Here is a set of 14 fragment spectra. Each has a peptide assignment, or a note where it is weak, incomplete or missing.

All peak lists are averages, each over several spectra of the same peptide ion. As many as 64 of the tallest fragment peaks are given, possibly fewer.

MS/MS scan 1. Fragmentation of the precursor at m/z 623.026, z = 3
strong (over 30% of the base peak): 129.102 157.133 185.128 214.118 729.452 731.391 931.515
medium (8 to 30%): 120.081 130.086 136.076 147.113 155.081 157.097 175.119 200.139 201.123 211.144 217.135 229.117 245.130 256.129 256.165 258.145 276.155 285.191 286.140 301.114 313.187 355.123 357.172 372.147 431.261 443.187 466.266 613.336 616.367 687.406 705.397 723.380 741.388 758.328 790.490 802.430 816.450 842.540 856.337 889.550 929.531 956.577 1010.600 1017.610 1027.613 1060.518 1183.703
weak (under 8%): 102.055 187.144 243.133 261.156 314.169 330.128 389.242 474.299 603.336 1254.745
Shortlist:
1) ALATAGQAGVANLLNLIEK - 99%
Peak labels:
ion	m/z
y1	147.113
y2	276.155
y3	389.242
y5	616.367
y6	729.452
y7	842.540
y8	956.577
y9	1027.613
y11	1183.703
y12	1254.745
b2	185.128
b3	256.165
b7	613.336
b9	741.388
y1-H2O	129.102
y1-NH3	130.086
y2-H2O	258.145
b9-H2O	723.380
a2	157.133
imm E	102.055

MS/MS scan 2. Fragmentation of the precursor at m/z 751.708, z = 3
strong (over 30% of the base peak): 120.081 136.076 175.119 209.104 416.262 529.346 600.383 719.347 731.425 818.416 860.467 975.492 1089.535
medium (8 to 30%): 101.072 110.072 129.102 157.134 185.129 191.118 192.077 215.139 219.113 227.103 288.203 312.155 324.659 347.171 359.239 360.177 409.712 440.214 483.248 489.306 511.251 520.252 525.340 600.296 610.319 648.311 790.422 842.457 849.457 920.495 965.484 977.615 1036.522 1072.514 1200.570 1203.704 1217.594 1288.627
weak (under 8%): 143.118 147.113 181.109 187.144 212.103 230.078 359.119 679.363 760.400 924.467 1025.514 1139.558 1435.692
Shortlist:
1) AHPDVQAVFAQNDEMALGALR - 99%
Peak labels:
ion	m/z
y1	175.119
y2	288.203
y3	359.239
y4	416.262
y5	529.346
y6	600.383
y7	731.425
y8	860.467
y9	975.492
y10	1089.535
y11	1217.594
y12	1288.627
y13	1435.692
b2	209.104
b5	520.252
b6	648.311
b6^2	324.659
b7	719.347
b7^2	360.177
b8	818.416
b8^2	409.712
b9	965.484
b9^2	483.248
b10	1036.522
y8-H2O	842.457
y10-NH3	1072.514
y11-NH3	1200.570
y11-H2O^2	600.296
a2	181.109
a8	790.422
internal AL-CO	157.134
internal AL	185.129
internal FA-CO	191.118
internal FA	219.113
internal ND	230.078
internal PDV	312.155
internal FAQ	347.171
internal NDE	359.119
internal PDVQ	440.214
internal PDVQA	511.251
internal PDVQAV	610.319
imm Q	101.072
imm H	110.072
imm F	120.081

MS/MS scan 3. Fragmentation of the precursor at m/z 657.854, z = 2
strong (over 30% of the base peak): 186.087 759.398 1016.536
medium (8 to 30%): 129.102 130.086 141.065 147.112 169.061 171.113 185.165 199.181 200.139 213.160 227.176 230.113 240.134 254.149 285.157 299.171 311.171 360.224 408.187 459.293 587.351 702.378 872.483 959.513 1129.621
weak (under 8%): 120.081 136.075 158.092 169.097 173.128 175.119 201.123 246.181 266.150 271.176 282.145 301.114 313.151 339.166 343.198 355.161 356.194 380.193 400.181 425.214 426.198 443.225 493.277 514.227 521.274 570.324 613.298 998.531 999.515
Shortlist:
1) ANLGSLGDQVNVK - 99%
Peak labels:
ion	m/z
y1	147.112
y2	246.181
y3	360.224
y4	459.293
y5	587.351
y6	702.378
y7	759.398
y8	872.483
y9	959.513
y10	1016.536
y11	1129.621
b2	186.087
b3	299.171
b4	356.194
b5	443.225
y1-H2O	129.102
y1-NH3	130.086
y3-NH3	343.198
y5-NH3	570.324
y10-H2O	998.531
y10-NH3	999.515
b2-NH3	169.061
b3-NH3	282.145
b4-NH3	339.166
b5-H2O	425.214
b5-NH3	426.198
a2	158.092
a3	271.176
internal LG	171.113
internal SL-CO	173.128
internal SL	201.123
internal NLG	285.157
internal GDQ	301.114
internal GDQV	400.181

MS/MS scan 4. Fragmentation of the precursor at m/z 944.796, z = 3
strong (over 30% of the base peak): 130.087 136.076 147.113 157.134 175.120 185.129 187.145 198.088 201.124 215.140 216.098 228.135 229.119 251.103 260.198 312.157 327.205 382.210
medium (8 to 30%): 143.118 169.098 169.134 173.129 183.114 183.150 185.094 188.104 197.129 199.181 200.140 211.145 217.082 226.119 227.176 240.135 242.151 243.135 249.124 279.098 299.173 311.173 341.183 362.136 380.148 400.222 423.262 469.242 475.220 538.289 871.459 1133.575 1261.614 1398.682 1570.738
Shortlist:
1) ALNTLDYTVGTLGN(+0.98)HEFNYGLDYLK - 75%
2) ALNTLDYTVGTLGNHEFN(+0.98)YGLDYLK - 15%
Peak labels, taking the likeliest candidate:
ion	m/z
y1	147.113
y2	260.198
y3	423.262
y4	538.289
y7	871.459
y10	1261.614
y11	1398.682
y13	1570.738
b2	185.129
b3	299.173
b4	400.222
y1-NH3	130.087
b4-H2O	382.210
a2	157.134
internal DYT-H2O	362.136
internal DYT	380.148
imm Y	136.076

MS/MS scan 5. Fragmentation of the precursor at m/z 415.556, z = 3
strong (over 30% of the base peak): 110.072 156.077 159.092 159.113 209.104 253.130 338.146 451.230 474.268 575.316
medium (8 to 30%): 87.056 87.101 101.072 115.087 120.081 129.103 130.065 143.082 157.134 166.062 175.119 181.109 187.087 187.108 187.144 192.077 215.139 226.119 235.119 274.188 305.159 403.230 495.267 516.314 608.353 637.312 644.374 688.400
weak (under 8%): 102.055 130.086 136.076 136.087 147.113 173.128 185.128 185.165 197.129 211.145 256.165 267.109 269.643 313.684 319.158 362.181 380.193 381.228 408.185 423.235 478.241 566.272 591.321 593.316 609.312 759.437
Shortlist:
1) AHELWLNKPH - 99%
Peak labels:
ion	m/z
y1	156.077
y2	253.130
y3	381.228
y4	495.267
y5	608.353
b2	209.104
b3	338.146
b4	451.230
b4^2	226.119
b5	637.312
b5^2	319.158
y2-H2O	235.119
y4-NH3	478.241
y5-NH3	591.321
a2	181.109
a4	423.235
a5	609.312
internal HEL-H2O	362.181
internal HEL	380.193
internal HELW	566.272
imm N	87.056
imm E	102.055
imm H	110.072
imm W	159.092

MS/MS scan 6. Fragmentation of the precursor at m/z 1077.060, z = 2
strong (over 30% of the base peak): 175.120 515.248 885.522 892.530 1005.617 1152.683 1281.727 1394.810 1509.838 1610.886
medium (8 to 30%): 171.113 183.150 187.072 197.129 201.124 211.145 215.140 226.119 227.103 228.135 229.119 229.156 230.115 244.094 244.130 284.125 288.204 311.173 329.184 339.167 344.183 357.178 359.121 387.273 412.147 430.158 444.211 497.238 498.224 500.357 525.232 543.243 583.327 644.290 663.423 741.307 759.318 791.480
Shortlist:
1) ADEGGITDIEFITQYLVLR - 99%
Peak labels:
ion	m/z
y1	175.120
y2	288.204
y3	387.273
y4	500.357
y5	663.423
y6	791.480
y7	892.530
y8	1005.617
y9	1152.683
y10	1281.727
y11	1394.810
y12	1509.838
y13	1610.886
b2	187.072
b5	430.158
b6	543.243
b7	644.290
b8	759.318
b5-H2O	412.147
b6-H2O	525.232
b8-H2O	741.307
a6	515.248
internal GI	171.113
internal IT-H2O	197.129
internal DI-CO	201.124
internal IT	215.140
internal GGI	228.135
internal DI	229.119
internal TQ	230.115
internal EGG	244.094
internal GGIT	329.184
internal EGGI	357.178
internal DEGG	359.121

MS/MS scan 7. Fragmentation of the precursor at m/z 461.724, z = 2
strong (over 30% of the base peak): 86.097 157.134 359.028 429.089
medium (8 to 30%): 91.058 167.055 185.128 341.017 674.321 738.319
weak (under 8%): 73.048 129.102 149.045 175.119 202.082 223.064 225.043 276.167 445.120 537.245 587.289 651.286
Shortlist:
1) ALSNNM(+15.99)TR - 99%
Peak labels:
ion	m/z
y1	175.119
y2	276.167
y4	537.245
y5	651.286
y6	738.319
b2	185.128
y5-CH4SO	587.289
y6-CH4SO	674.321
a2	157.134
imm L/I	86.097

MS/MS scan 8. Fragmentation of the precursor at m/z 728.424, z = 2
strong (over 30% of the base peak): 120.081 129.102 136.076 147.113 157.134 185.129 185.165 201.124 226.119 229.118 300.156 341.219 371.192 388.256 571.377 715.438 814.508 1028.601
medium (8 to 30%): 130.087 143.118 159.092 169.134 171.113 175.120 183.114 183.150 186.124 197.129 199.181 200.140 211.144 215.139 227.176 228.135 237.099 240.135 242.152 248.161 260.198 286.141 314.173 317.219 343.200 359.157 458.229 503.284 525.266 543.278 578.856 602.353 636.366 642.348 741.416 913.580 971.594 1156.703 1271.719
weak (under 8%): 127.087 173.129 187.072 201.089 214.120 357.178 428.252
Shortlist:
1) AIDKDVVLVDAGLK - 99%
Peak labels:
ion	m/z
y1	147.113
y2	260.198
y3	317.219
y4	388.256
y5	503.284
y6	602.353
y7	715.438
y8	814.508
y9	913.580
y10	1028.601
y11	1156.703
y11^2	578.856
y12	1271.719
y12^2	636.366
b2	185.129
b3	300.156
b4	428.252
b5	543.278
b6	642.348
b7	741.416
y1-H2O	129.102
y1-NH3	130.087
b5-H2O	525.266
a2	157.134
internal AGL	242.152
internal VDA	286.141
internal DVV	314.173
internal KDV	343.200
internal DAGL	357.178
internal DKD	359.157
internal DKDV	458.229

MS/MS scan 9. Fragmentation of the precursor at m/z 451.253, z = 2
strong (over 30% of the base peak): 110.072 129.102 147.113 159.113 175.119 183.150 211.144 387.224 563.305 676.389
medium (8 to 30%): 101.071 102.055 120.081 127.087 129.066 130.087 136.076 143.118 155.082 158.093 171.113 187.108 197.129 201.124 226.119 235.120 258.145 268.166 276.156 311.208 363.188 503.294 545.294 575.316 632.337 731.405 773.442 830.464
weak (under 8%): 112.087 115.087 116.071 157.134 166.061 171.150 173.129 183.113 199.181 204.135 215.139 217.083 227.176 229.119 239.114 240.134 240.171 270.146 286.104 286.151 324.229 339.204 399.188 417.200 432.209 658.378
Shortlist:
1) AGPLLSSEK - 99%
Peak labels:
ion	m/z
y1	147.113
y2	276.156
y3	363.188
y5	563.305
y6	676.389
y7	773.442
y7^2	387.224
y8	830.464
b2	129.066
b3	226.119
b4	339.204
y1-H2O	129.102
y1-NH3	130.087
y2-H2O	258.145
y4-H2O	432.209
y5-H2O	545.294
y6-H2O	658.378
a2	101.071
a4	311.208
internal GP-CO	127.087
internal GP	155.082
internal LS-CO	173.129
internal LS-H2O	183.113
internal PL-CO	183.150
internal LL-CO	199.181
internal LS	201.124
internal PL	211.144
internal SE	217.083
internal LL	227.176
internal GPL	268.166
internal PLL	324.229
internal LSSE	417.200
imm E	102.055

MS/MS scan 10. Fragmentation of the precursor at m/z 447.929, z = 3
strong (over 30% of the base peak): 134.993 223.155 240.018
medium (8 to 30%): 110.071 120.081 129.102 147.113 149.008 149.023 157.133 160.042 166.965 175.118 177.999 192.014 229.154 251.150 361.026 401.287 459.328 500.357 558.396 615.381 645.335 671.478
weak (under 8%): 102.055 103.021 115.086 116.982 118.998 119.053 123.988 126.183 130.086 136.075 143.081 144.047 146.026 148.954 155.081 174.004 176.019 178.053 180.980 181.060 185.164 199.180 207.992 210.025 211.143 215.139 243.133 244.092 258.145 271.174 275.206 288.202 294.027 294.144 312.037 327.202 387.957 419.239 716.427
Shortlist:
1) AALAADITDVIIR - 90%
Peak labels:
ion	m/z
y1	175.118
y2	288.202
y3	401.287
y4	500.357
y5	615.381
y6	716.427
b2	143.081
b4	327.202
y2-NH3	271.174
a2	115.086

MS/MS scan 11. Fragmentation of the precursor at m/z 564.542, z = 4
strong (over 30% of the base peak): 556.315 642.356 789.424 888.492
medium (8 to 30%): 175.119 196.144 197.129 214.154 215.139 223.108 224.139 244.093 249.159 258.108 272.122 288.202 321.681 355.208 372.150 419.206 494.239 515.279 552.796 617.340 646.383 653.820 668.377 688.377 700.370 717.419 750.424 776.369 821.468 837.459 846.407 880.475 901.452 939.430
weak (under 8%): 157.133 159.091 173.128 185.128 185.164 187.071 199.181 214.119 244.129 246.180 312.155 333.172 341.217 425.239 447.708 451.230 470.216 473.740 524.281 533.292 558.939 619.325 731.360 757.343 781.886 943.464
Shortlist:
1) AGDQIQSGVDAAIKPGNTLPM(+15.99)R - 90%
Peak labels:
ion	m/z
y1	175.119
y3	419.206
y8	901.452
y8^2	451.230
y9^2	515.279
y13^2	700.370
b3	244.093
b4	372.150
b8	757.343
y3-CH4SO	355.208
y8-CH4SO	837.459
y13-CH4SO^2	668.377

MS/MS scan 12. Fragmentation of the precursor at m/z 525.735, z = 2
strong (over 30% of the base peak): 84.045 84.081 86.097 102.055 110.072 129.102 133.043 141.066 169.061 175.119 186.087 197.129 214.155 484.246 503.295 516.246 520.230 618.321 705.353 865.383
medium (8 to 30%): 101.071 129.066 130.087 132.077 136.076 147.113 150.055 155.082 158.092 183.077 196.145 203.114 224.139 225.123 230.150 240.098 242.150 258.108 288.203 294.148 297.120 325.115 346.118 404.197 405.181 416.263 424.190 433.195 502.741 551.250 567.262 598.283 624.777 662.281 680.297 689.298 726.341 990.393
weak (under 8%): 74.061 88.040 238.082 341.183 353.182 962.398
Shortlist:
1) ANC(+57.02)SDSQLR - 99%
Peak labels:
ion	m/z
y1	175.119
y2	288.203
y3	416.263
y4	503.295
y5	618.321
y6	705.353
y6^2	353.182
y7	865.383
y7^2	433.195
b2	186.087
b3	346.118
y7-H2O^2	424.190
y8-NH3	962.398
b2-NH3	169.061
a2	158.092
imm Q-NH3	84.045
imm L/I	86.097
imm D	88.040
imm Q	101.071
imm C(cam)	133.043

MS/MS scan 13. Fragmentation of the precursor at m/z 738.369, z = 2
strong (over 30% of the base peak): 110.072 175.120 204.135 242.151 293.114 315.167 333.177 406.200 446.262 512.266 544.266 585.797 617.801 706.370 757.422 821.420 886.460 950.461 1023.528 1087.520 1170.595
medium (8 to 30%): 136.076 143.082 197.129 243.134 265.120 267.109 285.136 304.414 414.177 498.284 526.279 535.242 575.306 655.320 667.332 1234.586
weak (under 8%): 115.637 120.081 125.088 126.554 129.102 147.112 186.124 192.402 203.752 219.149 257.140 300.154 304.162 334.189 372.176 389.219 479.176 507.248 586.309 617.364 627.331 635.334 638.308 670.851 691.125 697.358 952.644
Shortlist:
1) AAVFHEGM(+15.99)SIIER - 99%
Peak labels:
ion	m/z
y1	175.120
y2	304.162
y5	617.364
y7	821.420
y8	950.461
y9	1087.520
y9^2	544.266
y10	1234.586
y10^2	617.801
y11^2	667.332
b2	143.082
b3	242.151
b4	389.219
b5	526.279
b6	655.320
y7-CH4SO	757.422
y8-CH4SO	886.460
y9-CH4SO	1023.528
y9-CH4SO^2	512.266
y10-CH4SO	1170.595
y10-CH4SO^2	585.797
y11-CH4SO^2	635.334
a5	498.284
a6	627.331
precursor-CH4SO^2	706.370
internal FHE	414.177
imm H	110.072
imm F	120.081

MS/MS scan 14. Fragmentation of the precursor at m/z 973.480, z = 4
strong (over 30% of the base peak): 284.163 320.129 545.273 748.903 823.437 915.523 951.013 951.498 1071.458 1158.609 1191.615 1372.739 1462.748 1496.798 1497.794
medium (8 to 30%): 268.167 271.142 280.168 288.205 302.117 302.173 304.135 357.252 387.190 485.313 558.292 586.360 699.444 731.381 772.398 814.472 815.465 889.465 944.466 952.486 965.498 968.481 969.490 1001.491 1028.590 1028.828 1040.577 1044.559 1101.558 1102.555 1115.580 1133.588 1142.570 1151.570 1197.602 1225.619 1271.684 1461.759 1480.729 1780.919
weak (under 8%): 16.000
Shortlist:
1) AM(+15.99)TPVAWWMLHEETVYKGGDTVTLNETDLTQIPK - 80%
2) AMTPVAWWM(+15.99)LHEETVYKGGDTVTLNETDLTQIPK - 5%
Peak labels, taking the likeliest candidate:
ion	m/z
y3	357.252
y4	485.313
y5	586.360
y6	699.444
y7	814.472
y8	915.523
y9	1044.559
y10	1158.609
y11	1271.684
y12	1372.739
y20^3	731.381
b3	320.129
b3-H2O	302.117
internal PVA	268.167
internal TVT-H2O	284.163
internal TVT	302.173
y7 isotope	815.465

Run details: Organism of origin: Escherichia coli. Fragmentation by HCD.